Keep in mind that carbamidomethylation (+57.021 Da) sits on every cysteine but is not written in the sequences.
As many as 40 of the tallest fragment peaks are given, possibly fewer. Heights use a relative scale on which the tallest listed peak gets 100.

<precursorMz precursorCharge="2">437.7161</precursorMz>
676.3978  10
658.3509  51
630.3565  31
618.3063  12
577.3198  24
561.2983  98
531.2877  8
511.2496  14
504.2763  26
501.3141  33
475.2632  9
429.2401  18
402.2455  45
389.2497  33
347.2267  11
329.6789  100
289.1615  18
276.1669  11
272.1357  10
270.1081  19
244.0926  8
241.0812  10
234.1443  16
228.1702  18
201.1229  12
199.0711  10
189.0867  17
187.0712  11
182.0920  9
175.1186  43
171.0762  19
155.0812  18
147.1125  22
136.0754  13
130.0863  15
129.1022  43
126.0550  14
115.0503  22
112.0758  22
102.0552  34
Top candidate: ESPGDLTR
Certainty: 0.99
Mods: none; Matched intensity: 48%; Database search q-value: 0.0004; Protein match: Zinc finger ZZ-type and EF-hand domain-containing protein 1 (ZZEF1, O43149); Precursor neutral mass: 873.418 Da; Order not fixed by the main ion series: E1-S2
Matched peaks:
102.0552 a_1
155.0812 int. PG
175.1186 y_1
189.0867 a_2
199.0711 b_2-H2O
270.1081 int. PGD
276.1669 y_2
329.6789 y_6^2+
389.2497 y_3
504.2763 y_4
561.2983 y_5
658.3509 y_6

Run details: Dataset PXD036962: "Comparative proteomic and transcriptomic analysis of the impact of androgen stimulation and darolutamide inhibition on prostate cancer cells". Taxon: Homo sapiens. The enzyme used for digestion was trypsin. Precursors were fragmented using HCD; instrument: Q Exactive Plus.